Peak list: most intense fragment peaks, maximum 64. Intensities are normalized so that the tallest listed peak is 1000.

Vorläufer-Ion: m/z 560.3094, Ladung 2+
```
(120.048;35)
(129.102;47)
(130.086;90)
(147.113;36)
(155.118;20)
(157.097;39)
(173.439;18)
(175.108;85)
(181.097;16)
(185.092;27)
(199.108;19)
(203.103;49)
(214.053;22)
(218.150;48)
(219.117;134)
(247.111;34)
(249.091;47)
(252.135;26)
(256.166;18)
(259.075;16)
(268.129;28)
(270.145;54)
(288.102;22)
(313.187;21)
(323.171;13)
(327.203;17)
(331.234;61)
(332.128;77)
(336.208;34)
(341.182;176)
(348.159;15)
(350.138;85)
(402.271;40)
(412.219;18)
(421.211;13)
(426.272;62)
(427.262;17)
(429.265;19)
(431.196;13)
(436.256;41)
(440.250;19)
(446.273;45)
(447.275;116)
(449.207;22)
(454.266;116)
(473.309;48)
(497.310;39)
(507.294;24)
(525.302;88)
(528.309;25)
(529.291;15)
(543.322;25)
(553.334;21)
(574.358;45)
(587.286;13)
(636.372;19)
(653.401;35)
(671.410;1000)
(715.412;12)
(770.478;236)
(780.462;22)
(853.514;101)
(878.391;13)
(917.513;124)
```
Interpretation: TTM[+15.9949]VPTAALAK
Estimated probability: 0.99
PTMs: oxidation on M3
Elemental formula: C48H86N12O16S
Backbone bonds with an ion: 9 of 10
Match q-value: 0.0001
Organism: Homo sapiens
Order not fixed by the main ion series: none
Annotated peaks:
y1-H2O	129.102
y1-NH3	130.086
y1	147.113
a2	175.108
int PT-H2O	181.097
b2-H2O	185.092
int PT	199.108
b2	203.103
y2	218.150
int M[+15.9949]V-CO	219.117
int M[+15.9949]V	247.111
int TM[+15.9949]	249.091
int PTA-H2O	252.135
int AAL	256.166
int PTA	270.145
y7-H2O^2+	327.203
y3	331.234
b3-H2O	332.128
y7^2+	336.208
int PTAA	341.182
int TM[+15.9949]V	348.159
b3	350.138
y4	402.271
a4	421.211
b4-H2O	431.196
b4	449.207
int PTAAL	454.266
y5	473.309
int PTAALA	525.302
precursor-CH4SO^2+	528.309
y6	574.358
y7-H2O	653.401
y7	671.410
y8	770.478
y9-CH4SO	853.514
y9	917.513

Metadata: This one is from Homo sapiens. A protease was not used on the sample before the peptides were measured. The data come from Orbitrap Fusion.